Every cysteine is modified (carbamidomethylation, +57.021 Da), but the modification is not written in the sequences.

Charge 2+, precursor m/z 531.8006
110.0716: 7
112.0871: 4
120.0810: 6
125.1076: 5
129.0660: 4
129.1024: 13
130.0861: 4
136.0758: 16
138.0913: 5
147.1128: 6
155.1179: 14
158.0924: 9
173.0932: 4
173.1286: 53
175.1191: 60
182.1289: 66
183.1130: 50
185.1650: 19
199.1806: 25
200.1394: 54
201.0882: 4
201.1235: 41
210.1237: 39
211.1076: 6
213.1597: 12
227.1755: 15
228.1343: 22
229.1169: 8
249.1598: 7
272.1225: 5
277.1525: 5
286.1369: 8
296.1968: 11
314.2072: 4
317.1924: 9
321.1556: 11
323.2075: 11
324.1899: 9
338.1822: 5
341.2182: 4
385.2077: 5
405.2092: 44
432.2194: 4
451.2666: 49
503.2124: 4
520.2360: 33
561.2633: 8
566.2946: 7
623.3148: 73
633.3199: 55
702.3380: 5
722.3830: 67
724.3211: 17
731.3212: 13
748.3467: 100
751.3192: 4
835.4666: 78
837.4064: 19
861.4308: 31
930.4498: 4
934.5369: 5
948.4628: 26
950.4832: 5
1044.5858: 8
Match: QVIVGDLYR (99%)
PTMs: none
Monoisotopic mass: 1061.5869 Da
Mass error: -0.3 ppm
Matched intensity: 41%
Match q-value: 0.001
From protein: Protein bcn92 (LOC118279831, A0A2H1V2F1)
Location: 70-78
Organism: Spodoptera frugiperda
Observed mass: 1061.587 Da
Order not fixed by the main ion series: none
Ion assignments: 835.4666 -> y7; 623.3148 -> y5; 722.3830 -> y6; 175.1191 -> y1; 200.1394 -> a2; 451.2666 -> y3; 210.1237 -> b2-H2O; 228.1343 -> b2; 136.0758 -> immonium Y; 321.1556 -> y2-NH3; 323.2075 -> b3-H2O; 158.0924 -> y1-NH3; 324.1899 -> b3-NH3; 566.2946 -> y4; 211.1076 -> b2-NH3; 272.1225 -> int. VGD; 385.2077 -> int. IVGD; 934.5369 -> y8; 338.1822 -> y2; 341.2182 -> b3; 112.0871 -> immonium R-NH3

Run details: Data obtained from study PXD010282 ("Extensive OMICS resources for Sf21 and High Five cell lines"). Organisms in this study: Spodoptera frugiperda and Trichoplusia ni. Sample conditions: strain: Sf21; material: cells; extract: tryptic peptides, high pH reversed-phase prefractionated; method: MaxQuant Andromeda peak list, HCD FTMS. Cleaved with trypsin. Where isotope peaks gave a fragment's charge, it was converted to its singly charged m/z.